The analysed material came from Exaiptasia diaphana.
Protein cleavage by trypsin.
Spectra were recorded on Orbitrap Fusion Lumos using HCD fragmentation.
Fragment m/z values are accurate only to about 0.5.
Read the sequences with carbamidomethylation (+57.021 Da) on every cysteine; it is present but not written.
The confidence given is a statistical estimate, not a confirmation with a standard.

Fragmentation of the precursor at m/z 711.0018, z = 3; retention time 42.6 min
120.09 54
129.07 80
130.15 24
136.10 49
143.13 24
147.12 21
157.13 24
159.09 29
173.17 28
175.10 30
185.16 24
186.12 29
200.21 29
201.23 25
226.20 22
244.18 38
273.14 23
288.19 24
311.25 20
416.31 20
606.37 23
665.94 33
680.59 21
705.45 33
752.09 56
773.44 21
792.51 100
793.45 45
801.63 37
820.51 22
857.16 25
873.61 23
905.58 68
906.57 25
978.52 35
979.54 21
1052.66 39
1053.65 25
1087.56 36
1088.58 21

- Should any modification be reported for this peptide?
  None to report.

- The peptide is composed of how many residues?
  Its length is 19 residues.

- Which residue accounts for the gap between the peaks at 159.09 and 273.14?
  The spacing comes out at 114.05. That corresponds to asparagine (N), residue mass 114.04.

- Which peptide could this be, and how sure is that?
  TGNEQVGDDYFLSSSDKIR [99%]

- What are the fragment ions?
  175.10 is y1 | 288.19 is y2 | 416.31 is y3 | 705.45 is y6 | 792.51 is y7 | 905.58 is y8 | 1052.66 is y9 | 665.94 is y11(2+) | 752.09 is y13(2+) | 801.63 is y14(2+) | 159.09 is b2 | 273.14 is b3 | 157.13 is y1-H2O | 773.44 is a8 | 120.09 is immonium F | 136.10 is immonium Y | 793.45 is y7 isotope | 906.57 is y8 isotope | 1053.65 is y9 isotope

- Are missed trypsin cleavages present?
  Cleavage was missed after K17, for a total of 1.

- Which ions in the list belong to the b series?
  b2 and b3.

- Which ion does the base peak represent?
  What appears at m/z 792.51 is y7, namely the last 7 residues (SSSDKIR), charge 1+.

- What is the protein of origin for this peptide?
  Phytanoyl-CoA dioxygenase (A0A913YCP8), residues 57 to 75.